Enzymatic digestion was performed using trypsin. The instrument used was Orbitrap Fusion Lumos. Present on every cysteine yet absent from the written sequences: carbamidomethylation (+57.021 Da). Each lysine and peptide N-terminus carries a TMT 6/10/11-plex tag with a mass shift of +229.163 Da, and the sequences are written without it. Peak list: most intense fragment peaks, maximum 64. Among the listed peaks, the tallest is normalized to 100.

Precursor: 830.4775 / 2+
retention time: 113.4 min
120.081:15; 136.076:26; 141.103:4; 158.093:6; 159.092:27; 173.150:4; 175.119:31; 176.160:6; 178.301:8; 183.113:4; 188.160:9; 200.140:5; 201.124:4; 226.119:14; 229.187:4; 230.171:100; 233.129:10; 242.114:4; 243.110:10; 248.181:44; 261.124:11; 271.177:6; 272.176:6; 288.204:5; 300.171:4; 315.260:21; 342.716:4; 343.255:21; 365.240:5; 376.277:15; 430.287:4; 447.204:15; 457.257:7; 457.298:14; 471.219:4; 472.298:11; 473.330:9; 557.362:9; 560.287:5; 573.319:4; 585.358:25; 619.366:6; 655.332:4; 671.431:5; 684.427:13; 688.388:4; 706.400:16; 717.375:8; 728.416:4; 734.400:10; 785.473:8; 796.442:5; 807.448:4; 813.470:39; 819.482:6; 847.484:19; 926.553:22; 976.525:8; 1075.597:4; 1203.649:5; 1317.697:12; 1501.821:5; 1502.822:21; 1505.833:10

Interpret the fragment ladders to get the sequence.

Precursor m/z 830.4775 at 2+ works out to 1658.940 Da neutral mass.

Reading from the C-terminal end, the y series starts at water plus a proton (19.018):
y1 175.119: +156.101 = R
y2 288.204: +113.085 = L/I
y ion 734.400: +446.196 = a stretch of undetermined residues
y ion 847.484: +113.084 = L/I
y ion 976.525: +129.041 = E
y ion 1075.597: +99.072 = V
y ion 1203.649: +128.052 = Q
y ion 1317.697: +114.048 = N
Last y ion to MH+: 342.25 = L/I with the terminal +229.16

The b-ion series, read from the N-terminus, with a start of 1.007 (one proton):
b1 343.255: +342.248 = L/I with the terminal +229.16
b2 457.298: +114.043 = N
b3 585.358: +128.060 = Q
b4 684.427: +99.069 = V
b5 813.470: +129.043 = E
b6 926.553: +113.083 = L/I

Reading, N- to C-terminus: LNQVEL<gap 446.196>LR (unresolved stretches are given as masses). Leu and Ile weigh the same, so both are written L.

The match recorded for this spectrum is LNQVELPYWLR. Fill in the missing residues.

The gap of 446.196 is PYW, calculated 446.195.
The whole peptide comes to 1658.935 Da, against 1658.940 measured.

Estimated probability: 0.99
Labelled peaks:
y1: 175.119
y2: 288.204
y5: 734.400
y6: 847.484
y7: 976.525
y8: 1075.597
y9: 1203.649
y10: 1317.697
b1: 343.255
b2: 457.298
b3: 585.358
b4: 684.427
b5: 813.470
b6: 926.553
y1-NH3: 158.093
y2-NH3: 271.177
y3-NH3: 457.257
y5-NH3: 717.375
b5-NH3: 796.442
a1: 315.260
a3: 557.362
a5: 785.473
int(PY-CO): 233.129
int(NQ): 243.110
int(PY): 261.124
int(WL-CO): 272.176
int(WL): 300.171
int(PYW): 447.204
int(NQVE): 471.219
int(LPYW): 560.287
imm(Y): 136.076
imm(W): 159.092
whole tag: 230.171